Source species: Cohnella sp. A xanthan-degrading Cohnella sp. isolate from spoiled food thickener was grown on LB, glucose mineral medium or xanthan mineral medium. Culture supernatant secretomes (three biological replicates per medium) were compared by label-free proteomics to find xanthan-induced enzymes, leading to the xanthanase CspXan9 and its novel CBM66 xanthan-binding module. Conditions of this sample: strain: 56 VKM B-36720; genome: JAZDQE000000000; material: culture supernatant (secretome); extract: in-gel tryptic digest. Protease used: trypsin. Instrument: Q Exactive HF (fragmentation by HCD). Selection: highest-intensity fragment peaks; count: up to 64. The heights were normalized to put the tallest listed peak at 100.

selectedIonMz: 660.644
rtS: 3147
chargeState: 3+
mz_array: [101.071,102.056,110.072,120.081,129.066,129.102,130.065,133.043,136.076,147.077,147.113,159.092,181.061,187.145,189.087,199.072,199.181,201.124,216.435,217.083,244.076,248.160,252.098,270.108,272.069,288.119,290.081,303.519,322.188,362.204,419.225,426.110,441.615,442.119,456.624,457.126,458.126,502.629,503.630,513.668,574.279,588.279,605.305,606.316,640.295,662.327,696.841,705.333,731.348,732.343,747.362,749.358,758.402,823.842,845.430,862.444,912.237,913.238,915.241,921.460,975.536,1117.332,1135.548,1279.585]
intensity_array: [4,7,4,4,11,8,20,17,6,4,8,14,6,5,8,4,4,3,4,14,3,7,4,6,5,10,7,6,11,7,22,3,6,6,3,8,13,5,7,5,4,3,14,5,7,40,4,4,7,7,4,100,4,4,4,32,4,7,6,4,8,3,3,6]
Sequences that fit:
1. SEAAQTLDGWYALHDFR, fairly high
Modifications: none
Chemical formula: C89H126N24O28
Intensity explained: 21%
Bonds covered: 9 of 16
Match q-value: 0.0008
Peak labels: 217.083 b2, 159.092 imm W, 322.188 y2, 288.119 b3, 189.087 a2, 640.295 y10++, 102.056 imm E, 136.076 imm Y, 1279.585 y10, 270.108 b3-H2O, 758.402 y6, 696.841 y11++, 921.460 y7, 747.362 y12++, 120.081 imm F, 574.279 y4, 110.072 imm H, 199.072 b2-H2O, 101.071 imm Q